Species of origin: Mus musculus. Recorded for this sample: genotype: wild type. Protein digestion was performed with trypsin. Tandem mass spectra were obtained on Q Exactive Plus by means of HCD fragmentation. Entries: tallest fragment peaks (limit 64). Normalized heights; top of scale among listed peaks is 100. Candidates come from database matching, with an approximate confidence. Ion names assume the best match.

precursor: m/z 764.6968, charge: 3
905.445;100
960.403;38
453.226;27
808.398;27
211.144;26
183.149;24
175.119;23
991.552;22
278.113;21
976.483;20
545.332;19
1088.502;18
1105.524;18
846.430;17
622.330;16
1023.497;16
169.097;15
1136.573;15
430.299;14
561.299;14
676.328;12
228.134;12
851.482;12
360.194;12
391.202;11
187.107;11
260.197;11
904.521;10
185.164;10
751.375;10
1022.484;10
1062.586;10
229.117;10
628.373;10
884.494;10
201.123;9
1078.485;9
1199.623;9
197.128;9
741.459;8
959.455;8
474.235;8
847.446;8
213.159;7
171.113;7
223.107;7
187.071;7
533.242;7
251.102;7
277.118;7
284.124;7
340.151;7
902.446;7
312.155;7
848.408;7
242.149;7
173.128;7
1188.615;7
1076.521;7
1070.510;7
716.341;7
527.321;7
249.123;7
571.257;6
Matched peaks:
- 175.12: y1
- 622.33: y5
- 751.38: y6
- 808.40: y7
- 905.45: y8
- 453.23: y8^2
- 976.48: y9
- 1105.52: y10
- 171.11: b2
- 228.13: b3
- 902.45: b11
- 959.46: b12
- 1088.50: b13
- 242.15: internal LGA
- 284.12: internal PGE
Top candidate: GLGAAEFGGAAGEVEAPGETFAQR (strong, 90%)
Theoretical neutral mass: 2291.0818 Da | Precursor mass error: -5.8 ppm | Intensity explained: 36% | Bond coverage: 12 of 23 | Organism: Mus musculus | Residues the ladder does not order: G1-L2, A4-A11, T20-Q23